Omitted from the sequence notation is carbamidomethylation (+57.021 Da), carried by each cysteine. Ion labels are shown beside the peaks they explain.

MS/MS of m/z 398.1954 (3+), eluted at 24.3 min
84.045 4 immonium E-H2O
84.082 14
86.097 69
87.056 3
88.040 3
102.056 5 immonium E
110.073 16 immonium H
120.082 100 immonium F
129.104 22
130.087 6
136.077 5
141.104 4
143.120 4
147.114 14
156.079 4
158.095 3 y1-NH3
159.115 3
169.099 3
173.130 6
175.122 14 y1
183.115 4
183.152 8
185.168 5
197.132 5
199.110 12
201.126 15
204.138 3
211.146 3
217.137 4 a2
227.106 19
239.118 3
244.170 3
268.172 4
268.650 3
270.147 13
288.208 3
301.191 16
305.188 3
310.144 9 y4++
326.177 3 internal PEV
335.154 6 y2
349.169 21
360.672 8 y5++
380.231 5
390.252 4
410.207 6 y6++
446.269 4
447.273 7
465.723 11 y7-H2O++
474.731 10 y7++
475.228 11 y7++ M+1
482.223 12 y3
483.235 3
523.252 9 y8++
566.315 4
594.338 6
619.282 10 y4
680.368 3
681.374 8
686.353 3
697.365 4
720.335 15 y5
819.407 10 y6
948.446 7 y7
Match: FPEVTHFCR (0.99)
Monoisotopic mass: 1191.5495 Da | Precursor mass error: +12.4 ppm | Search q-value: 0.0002 | Taxon: Homo sapiens | Precursor neutral mass: 1191.564 Da | Specificity: one end was not made by the enzyme | Order taken from the database: none

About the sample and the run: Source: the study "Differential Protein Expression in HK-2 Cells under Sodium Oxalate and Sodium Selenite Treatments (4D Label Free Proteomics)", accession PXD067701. The sample derives from Homo sapiens. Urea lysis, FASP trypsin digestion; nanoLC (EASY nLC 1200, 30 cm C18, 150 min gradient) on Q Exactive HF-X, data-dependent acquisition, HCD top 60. The sample: strain: HK-2; material: cells; treatment: sodium oxalate. The peptides result from digestion with trypsin. Fragmentation type: HCD.